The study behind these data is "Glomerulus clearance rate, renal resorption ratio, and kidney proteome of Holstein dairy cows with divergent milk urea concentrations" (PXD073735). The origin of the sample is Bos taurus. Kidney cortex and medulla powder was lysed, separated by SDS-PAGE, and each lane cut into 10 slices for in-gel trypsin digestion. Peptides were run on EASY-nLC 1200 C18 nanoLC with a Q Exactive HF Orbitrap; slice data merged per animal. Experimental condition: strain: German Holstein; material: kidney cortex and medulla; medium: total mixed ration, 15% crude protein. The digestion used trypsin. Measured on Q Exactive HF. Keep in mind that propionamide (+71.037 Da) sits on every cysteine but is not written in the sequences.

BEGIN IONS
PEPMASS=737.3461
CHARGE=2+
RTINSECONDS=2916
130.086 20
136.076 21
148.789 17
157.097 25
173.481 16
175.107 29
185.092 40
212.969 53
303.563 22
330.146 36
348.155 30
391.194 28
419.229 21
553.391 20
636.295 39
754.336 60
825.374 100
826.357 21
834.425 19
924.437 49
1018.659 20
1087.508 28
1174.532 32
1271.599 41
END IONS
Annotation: 754.336 is y6, 825.374 is y7, 924.437 is y8, 1087.508 is y9, 1174.532 is y10, 1271.599 is y11, 636.295 is y11++, 185.092 is b2-H2O, 175.107 is a2, 330.146 is int. PSY-H2O, 348.155 is int. PSY, 136.076 is immonium Y
Rank 1: TTPSYVAFSDTER
Probability correct: 0.99
Chemical formula: C64H96N16O24; Matched intensity: 64%; Bond coverage: 6 of 12; Protein: Heat shock 70 kDa protein 6 (HSPA6, F1MWU9); Location: 35-47; Precursor neutral mass: 1472.678 Da; Residues the ladder does not order: F8-R13